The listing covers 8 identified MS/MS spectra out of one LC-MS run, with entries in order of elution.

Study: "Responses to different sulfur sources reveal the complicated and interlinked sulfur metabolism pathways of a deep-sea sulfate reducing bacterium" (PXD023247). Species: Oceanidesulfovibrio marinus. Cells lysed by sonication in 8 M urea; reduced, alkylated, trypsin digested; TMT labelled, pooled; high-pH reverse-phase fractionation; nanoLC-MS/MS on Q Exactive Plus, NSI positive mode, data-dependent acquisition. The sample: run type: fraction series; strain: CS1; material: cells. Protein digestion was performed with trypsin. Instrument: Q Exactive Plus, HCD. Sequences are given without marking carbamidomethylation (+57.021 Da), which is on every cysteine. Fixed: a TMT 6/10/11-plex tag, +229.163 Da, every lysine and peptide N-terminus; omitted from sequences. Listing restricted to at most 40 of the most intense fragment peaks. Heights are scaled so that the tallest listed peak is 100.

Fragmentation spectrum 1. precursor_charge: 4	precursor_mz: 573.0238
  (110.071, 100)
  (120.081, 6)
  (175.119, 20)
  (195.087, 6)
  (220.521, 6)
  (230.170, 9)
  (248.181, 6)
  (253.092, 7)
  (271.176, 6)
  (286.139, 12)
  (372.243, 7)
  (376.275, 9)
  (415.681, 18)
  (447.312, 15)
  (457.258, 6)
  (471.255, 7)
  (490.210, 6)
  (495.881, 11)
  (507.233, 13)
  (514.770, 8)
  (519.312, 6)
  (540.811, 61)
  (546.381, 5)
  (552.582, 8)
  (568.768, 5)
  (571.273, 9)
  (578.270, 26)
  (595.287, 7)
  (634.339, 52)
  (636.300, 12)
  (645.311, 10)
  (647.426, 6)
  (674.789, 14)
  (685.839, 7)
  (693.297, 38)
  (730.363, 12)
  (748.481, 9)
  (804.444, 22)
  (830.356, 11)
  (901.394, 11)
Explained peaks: 175.12 [y1 +R], 507.23 [y4 +CAT], 578.27 [y5 +A], 693.30 [y6 +D], 830.36 [y7 +H], 415.68 [y7^2], 901.39 [y8 +A], 674.79 [y12^2], 495.88 [y13^3 +H], 552.58 [y15^3 +LG], 372.24 [b2 +AA], 519.31 [b3 +F], 634.34 [b4 +D], 804.44 [b6 +LG], 471.26 [b7^2 +H], 514.77 [b8^2 +S], 645.31 [b10^2 +CT], 730.36 [b12^2 +VA], 571.27 [b14^3 +HD], 490.21 [y4-17], 636.30 [b10-18^2], 685.84 [b11-18^2], 568.77 [p-17^4], 195.09 [internal GH], 253.09 [internal HD], 286.14 [internal DLG], 110.07 [immonium H], 120.08 [immonium F], 230.17 [whole tag]
Call: AAFDLGHSCTVAHDACATR
Probability: 99%
Modified residues: only the fixed ones | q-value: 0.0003

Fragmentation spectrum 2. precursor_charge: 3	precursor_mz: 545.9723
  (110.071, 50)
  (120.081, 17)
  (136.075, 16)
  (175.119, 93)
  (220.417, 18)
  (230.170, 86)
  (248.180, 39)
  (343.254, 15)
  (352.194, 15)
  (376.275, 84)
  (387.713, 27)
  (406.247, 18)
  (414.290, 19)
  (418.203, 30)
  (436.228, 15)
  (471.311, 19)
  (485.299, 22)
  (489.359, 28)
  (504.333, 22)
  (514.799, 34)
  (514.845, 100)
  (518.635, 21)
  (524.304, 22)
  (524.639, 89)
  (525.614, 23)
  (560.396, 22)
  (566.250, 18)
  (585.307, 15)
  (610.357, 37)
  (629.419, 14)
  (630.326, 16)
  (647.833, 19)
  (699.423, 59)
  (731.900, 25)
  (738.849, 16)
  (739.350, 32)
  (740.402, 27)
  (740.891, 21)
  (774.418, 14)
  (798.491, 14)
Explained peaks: 376.28 [y1 +K], 471.31 [b2 +QL], 699.42 [b4 +ID], 798.49 [b5 +V], 774.42 [y5-64], 524.64 [p-64^3], 230.17 [whole tag]
Call: QLIDVAM[Oxidation]DEK
Probability: 90%
Modified residues: oxidation on M7 | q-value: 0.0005

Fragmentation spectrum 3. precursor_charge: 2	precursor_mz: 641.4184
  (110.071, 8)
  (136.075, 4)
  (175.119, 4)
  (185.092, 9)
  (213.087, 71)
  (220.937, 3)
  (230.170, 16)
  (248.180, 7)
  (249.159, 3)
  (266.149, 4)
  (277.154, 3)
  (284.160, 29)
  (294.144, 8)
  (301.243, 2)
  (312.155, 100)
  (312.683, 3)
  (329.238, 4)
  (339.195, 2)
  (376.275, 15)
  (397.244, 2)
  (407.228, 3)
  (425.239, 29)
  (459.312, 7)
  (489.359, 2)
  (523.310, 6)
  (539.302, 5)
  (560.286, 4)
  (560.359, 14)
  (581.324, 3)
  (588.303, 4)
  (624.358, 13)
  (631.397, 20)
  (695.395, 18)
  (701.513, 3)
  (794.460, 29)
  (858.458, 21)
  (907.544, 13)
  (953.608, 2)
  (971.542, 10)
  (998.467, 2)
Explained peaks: 376.28 [y1 +K], 489.36 [y2 +L], 701.51 [y4 +LV], 953.61 [y6 +HD], 329.24 [b1 +V], 581.32 [b3 +HD], 397.24 [b5^2 +LV], 301.24 [a1], 110.07 [immonium H], 230.17 [whole tag]
Call: VHDLVLK
Probability: 90%
Modified residues: only the fixed ones | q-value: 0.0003

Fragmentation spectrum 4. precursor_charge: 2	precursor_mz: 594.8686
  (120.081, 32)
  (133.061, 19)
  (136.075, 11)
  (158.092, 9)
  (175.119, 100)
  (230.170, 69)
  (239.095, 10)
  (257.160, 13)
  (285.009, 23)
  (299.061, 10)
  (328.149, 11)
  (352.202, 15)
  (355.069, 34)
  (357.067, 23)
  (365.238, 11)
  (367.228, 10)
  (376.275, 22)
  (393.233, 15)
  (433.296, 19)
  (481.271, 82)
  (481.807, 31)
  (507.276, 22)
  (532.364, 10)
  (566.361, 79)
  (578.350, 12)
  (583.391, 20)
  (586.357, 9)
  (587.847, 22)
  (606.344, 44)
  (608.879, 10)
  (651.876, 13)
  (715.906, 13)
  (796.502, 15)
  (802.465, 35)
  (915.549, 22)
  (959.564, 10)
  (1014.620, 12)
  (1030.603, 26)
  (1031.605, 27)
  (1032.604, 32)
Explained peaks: 175.12 [y1 +R], 583.39 [y5], 796.50 [y7 +NV], 393.23 [b1 +Y], 507.28 [b2 +N], 606.34 [b3 +V], 802.47 [b5 +PV], 915.55 [b6 +L], 1014.62 [b7 +V], 158.09 [y1-17], 257.16 [y2-17], 566.36 [y5-17], 365.24 [a1], 578.35 [a3], 586.36 [p-17^2], 136.08 [immonium Y], 230.17 [whole tag]
Call: YNVPVLVR
Probability: 99%
Modified residues: only the fixed ones | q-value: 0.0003

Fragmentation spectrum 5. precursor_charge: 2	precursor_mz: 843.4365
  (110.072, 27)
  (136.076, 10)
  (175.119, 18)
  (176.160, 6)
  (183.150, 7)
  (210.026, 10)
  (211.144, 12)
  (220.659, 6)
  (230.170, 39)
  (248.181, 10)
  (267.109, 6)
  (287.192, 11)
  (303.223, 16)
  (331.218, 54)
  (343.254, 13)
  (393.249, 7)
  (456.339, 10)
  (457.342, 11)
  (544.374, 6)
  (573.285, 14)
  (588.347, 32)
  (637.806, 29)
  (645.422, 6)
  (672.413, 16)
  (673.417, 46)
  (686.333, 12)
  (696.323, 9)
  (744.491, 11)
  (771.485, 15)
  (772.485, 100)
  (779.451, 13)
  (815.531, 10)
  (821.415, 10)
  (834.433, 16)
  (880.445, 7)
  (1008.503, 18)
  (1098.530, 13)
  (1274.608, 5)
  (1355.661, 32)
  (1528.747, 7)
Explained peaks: 175.12 [y1 +R], 588.35 [y5], 1355.66 [y12], 331.22 [b1 +T], 1098.53 [b8], 303.22 [a1], 834.43 [p-18^2], 136.08 [immonium Y], 230.17 [whole tag]
Call: TPSFSAYDALTQR
Probability: 90%
Modified residues: only the fixed ones | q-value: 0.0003

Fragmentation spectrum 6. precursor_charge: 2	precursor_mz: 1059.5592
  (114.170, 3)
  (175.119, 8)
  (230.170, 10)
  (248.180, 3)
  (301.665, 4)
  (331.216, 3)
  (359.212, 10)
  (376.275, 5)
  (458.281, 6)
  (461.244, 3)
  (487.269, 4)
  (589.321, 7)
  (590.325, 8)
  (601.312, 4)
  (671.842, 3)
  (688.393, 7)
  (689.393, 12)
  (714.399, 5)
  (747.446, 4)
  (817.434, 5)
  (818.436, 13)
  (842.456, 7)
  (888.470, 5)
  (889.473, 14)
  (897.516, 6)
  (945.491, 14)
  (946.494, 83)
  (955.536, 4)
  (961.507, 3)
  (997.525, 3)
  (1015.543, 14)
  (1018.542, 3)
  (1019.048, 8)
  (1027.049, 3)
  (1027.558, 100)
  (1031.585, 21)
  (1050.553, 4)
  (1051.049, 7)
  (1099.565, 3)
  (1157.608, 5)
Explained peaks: 175.12 [y1 +R], 961.51 [y8], 359.21 [b1 +E], 487.27 [b2 +Q], 601.31 [b3 +N], 714.40 [b4 +L], 842.46 [b5 +Q], 955.54 [b6 +L], 1157.61 [b8 +SD], 897.52 [y8-64], 331.22 [a1], 1027.56 [p-64^2], 1050.55 [p-18^2], 1051.05 [p-17^2], 230.17 [whole tag]
Call: EQNLQLSDNAVLEM[Oxidation]IR
Probability: 90%
Modified residues: oxidation on M14 | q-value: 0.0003

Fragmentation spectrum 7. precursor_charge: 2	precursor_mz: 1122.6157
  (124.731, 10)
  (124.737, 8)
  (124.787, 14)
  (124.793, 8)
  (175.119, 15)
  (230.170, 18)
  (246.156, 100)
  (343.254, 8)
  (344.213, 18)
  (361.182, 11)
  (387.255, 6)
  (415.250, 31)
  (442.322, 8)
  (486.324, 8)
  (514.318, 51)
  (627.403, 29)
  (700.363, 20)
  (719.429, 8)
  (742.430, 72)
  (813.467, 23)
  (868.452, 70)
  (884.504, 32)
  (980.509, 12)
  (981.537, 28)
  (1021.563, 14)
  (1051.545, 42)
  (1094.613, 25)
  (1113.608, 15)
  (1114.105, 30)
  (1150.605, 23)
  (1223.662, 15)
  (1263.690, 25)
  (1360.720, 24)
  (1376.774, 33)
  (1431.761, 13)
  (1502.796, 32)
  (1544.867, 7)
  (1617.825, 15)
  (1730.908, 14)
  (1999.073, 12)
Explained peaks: 175.12 [y1 +R], 246.16 [y2 +A], 361.18 [y3 +D], 700.36 [y6 +PIE], 868.45 [y8 +PA], 981.54 [y9 +L], 1094.61 [y10 +I], 1223.66 [y11 +E], 1360.72 [y12 +H], 1431.76 [y13 +A], 1502.80 [y14 +A], 1617.83 [y15 +D], 1730.91 [y16 +I], 344.21 [b1 +N], 415.25 [b2 +A], 514.32 [b3 +V], 627.40 [b4 +I], 742.43 [b5 +D], 813.47 [b6 +A], 884.50 [b7 +A], 1021.56 [b8 +H], 1150.61 [b9 +E], 1263.69 [b10 +I], 1376.77 [b11 +L], 1544.87 [b13 +PA], 1999.07 [b17], 387.26 [a2], 486.32 [a3], 1113.61 [p-18^2], 1114.11 [p-17^2], 230.17 [whole tag]
Call: NAVIDAAHEILPAPIEDAR
Probability: 99%
Modified residues: only the fixed ones | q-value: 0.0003

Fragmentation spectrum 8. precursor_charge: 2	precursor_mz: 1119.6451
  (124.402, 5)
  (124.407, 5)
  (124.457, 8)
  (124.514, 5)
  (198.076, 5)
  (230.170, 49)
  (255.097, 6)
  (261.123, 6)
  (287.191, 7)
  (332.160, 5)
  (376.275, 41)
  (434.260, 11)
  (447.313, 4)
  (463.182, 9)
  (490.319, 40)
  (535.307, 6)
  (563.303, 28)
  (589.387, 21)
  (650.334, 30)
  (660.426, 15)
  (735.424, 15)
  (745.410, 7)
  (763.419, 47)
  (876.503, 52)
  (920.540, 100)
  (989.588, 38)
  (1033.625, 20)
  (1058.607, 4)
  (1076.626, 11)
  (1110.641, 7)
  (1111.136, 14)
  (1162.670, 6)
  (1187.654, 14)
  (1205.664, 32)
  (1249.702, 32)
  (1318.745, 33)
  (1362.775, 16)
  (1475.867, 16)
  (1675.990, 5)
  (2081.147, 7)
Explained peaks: 376.28 [y1 +K], 490.32 [y2 +N], 589.39 [y3 +V], 660.43 [y4 +A], 920.54 [y6 +PY], 1033.63 [y7 +I], 1162.67 [y8 +E], 1249.70 [y9 +S], 1362.78 [y10 +I], 1475.87 [y11 +I], 1675.99 [y13 +SI], 287.19 [b1 +G], 434.26 [b2 +F], 563.30 [b3 +E], 650.33 [b4 +S], 763.42 [b5 +I], 876.50 [b6 +I], 989.59 [b7 +I], 1076.63 [b8 +S], 1205.66 [b9 +E], 1318.75 [b10 +I], 745.41 [b5-18], 1058.61 [b8-18], 1187.65 [b9-18], 535.31 [a3], 735.42 [a5], 1110.64 [p-18^2], 1111.14 [p-17^2], 261.12 [internal PY], 332.16 [internal PYA], 230.17 [whole tag]
Call: GFESIIISEIPYAVNK
Probability: 99%
Modified residues: only the fixed ones | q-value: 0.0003